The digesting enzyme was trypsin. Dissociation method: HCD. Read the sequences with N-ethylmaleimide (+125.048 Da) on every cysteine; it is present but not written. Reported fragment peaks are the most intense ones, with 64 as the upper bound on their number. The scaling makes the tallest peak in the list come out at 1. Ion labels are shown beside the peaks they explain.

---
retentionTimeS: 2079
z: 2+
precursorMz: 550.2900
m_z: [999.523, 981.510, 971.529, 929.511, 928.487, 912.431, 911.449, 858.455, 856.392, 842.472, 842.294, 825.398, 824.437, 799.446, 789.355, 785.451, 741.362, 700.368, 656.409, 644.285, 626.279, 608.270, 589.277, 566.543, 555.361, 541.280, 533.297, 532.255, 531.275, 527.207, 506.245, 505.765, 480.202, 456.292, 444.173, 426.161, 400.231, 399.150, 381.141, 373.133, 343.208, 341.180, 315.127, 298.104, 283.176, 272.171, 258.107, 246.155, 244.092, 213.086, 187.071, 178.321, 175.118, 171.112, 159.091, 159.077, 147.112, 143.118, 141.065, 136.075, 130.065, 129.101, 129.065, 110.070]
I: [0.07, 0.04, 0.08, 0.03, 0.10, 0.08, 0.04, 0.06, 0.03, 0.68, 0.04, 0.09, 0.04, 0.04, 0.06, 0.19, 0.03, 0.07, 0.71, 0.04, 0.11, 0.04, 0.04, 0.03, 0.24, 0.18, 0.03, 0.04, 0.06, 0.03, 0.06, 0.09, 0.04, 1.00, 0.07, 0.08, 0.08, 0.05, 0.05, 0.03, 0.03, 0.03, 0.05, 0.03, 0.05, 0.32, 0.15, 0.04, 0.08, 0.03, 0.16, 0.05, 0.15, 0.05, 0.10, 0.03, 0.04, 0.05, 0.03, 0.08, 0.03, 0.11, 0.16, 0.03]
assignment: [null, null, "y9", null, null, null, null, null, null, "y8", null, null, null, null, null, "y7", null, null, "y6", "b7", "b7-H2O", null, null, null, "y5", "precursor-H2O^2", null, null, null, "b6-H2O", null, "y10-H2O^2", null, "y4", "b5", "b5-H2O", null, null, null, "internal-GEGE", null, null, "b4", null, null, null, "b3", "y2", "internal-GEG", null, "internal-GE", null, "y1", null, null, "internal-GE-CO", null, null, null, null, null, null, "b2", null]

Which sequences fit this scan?
1) AGEGETVPLAR (99%)

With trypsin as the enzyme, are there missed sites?
There are none.